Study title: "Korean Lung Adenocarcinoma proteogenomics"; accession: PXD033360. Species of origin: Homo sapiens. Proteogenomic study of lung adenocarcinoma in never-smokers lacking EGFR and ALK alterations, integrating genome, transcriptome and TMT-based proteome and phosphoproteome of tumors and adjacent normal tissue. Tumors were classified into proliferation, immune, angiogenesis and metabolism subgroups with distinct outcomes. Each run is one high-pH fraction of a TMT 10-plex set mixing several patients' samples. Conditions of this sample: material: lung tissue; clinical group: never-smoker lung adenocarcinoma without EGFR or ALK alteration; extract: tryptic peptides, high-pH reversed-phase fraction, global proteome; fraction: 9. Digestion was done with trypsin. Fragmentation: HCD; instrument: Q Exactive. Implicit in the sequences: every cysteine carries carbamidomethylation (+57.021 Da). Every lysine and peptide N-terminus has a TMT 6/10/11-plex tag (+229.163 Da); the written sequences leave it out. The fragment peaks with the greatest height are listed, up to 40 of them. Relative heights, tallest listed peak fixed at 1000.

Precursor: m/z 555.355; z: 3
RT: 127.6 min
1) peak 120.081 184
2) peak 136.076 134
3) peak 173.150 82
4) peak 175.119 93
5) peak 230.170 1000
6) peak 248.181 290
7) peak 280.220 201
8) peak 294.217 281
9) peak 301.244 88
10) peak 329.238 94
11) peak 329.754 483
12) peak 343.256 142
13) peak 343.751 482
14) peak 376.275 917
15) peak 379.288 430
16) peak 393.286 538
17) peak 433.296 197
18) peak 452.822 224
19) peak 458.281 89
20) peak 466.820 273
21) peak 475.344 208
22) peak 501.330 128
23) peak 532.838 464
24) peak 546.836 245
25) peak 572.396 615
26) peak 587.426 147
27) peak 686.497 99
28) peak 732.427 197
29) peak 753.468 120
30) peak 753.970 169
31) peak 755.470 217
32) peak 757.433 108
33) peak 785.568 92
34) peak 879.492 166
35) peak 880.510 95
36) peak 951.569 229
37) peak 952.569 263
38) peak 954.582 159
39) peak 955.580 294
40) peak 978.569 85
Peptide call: KVVFCPVK [0.99]
Modified residues: only the fixed ones | Elemental formula: C70[13C]12H137N14[15N]3O16S | Matched intensity: 54% | Backbone bonds with an ion: 7 of 7 | From protein: SUMO-activating enzyme subunit 1 (SAE1, Q9UBE0) | Precursor neutral mass: 1663.043 Da
Explained peaks: 120.081 is F immonium, 230.170 is tag ion, 294.217 is b1++, 343.751 is b2++, 376.275 is y1, 393.286 is b3++, 466.820 is b4++, 475.344 is y2, 546.836 is b5++, 572.396 is y3, 587.426 is b1, 686.497 is b2, 732.427 is y4, 785.568 is b3, 879.492 is y5, 978.569 is y6